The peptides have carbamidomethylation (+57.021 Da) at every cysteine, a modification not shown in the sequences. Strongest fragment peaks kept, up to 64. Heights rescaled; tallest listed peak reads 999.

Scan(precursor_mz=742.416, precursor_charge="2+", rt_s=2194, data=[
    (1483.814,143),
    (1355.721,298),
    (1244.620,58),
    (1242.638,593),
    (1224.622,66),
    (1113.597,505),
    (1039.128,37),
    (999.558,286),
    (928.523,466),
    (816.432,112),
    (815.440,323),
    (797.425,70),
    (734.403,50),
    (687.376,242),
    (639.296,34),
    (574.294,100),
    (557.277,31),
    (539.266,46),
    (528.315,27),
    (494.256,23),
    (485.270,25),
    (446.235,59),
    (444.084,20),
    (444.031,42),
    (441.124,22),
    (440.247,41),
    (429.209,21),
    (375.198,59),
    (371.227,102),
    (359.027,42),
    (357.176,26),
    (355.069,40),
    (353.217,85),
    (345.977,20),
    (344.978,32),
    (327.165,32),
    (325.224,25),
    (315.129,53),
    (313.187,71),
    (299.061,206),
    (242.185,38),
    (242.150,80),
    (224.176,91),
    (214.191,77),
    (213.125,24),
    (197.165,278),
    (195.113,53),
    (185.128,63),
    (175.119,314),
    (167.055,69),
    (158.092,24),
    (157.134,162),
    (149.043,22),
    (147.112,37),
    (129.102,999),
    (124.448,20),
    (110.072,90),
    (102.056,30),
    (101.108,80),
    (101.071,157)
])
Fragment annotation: 175.12 -> y1, 375.20 -> y3, 446.24 -> y4, 574.29 -> y5, 687.38 -> y6, 815.44 -> y7, 928.52 -> y8, 999.56 -> y9, 1113.60 -> y10, 1242.64 -> y11, 1355.72 -> y12, 242.19 -> b2, 371.23 -> b3, 485.27 -> b4, 158.09 -> y1-NH3, 429.21 -> y4-NH3, 797.43 -> y7-H2O, 1224.62 -> y11-H2O, 224.18 -> b2-H2O, 353.22 -> b3-H2O, 101.11 -> a1, 214.19 -> a2, 1483.81 -> parent, 157.13 -> internal-AL-CO, 185.13 -> internal-AL, 242.15 -> internal-LQ, 313.19 -> internal-ALQ, 315.13 -> internal-ENA, 357.18 -> internal-IEN, 101.07 -> immonium Q, 102.06 -> immonium E
Potential peptides:
* KIENALQLQAAER | almost certain
Modifications: none; Molecular formula: C63H110N20O21; Bond coverage: 11 of 12; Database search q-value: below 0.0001; Measured neutral mass: 1482.817 Da; Residues whose order the peaks leave open: A11-E12

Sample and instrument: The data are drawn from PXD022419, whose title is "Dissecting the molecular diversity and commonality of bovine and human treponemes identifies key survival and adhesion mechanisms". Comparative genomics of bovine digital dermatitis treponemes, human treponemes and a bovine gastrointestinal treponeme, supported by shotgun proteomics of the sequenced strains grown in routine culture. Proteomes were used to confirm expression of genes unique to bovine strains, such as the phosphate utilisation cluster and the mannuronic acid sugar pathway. Conditions of this sample: material: cell pellet. Protein digestion was performed with trypsin. The mass spectrometer was Q Exactive.